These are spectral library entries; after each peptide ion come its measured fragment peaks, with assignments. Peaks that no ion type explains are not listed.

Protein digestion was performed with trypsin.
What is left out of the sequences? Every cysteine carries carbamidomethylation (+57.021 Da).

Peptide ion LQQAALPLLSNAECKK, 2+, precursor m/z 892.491
Peak: 129.102, Intensity: 9 (y1-H2O) / Peak: 147.113, Intensity: 5 (y1) / Peak: 200.103, Intensity: 6 (int. QA) / Peak: 225.123, Intensity: 5 (b2-NH3) / Peak: 242.150, Intensity: 22 (b2) / Peak: 256.165, Intensity: 3 (int. AAL) /
Peak: 257.124, Intensity: 6 (int. QQ) / Peak: 271.140, Intensity: 11 (int. QAA) / Peak: 328.161, Intensity: 3 (int. QQA) / Peak: 370.208, Intensity: 12 (b3) / Peak: 384.224, Intensity: 10 (int. QAAL) / Peak: 435.238, Intensity: 5 (y3) /
Peak: 441.246, Intensity: 7 (b4) / Peak: 484.287, Intensity: 3 (a5) / Peak: 494.271, Intensity: 4 (b5-H2O) / Peak: 495.256, Intensity: 9 (b5-NH3) / Peak: 512.282, Intensity: 19 (b5) / Peak: 597.372, Intensity: 4 (a6) /
Peak: 608.345, Intensity: 3 (b6-NH3) / Peak: 625.367, Intensity: 11 (b6) / Peak: 635.318, Intensity: 3 (y5) / Peak: 749.362, Intensity: 4 (y6) / Peak: 763.407, Intensity: 4 (y14-NH3++) / Peak: 771.919, Intensity: 5 (y14++) /
Peak: 827.434, Intensity: 3 (y15-NH3++) / Peak: 836.391, Intensity: 11 (y7) / Peak: 949.470, Intensity: 6 (y8) / Peak: 1159.613, Intensity: 100 (y10) / Peak: 1272.699, Intensity: 18 (y11) / Peak: 1343.741, Intensity: 14 (y12) /
Peak: 1414.766, Intensity: 9 (y13) / Peak: 1525.801, Intensity: 5 (y14-NH3) / Peak: 1542.831, Intensity: 6 (y14)
Confidence: 0.99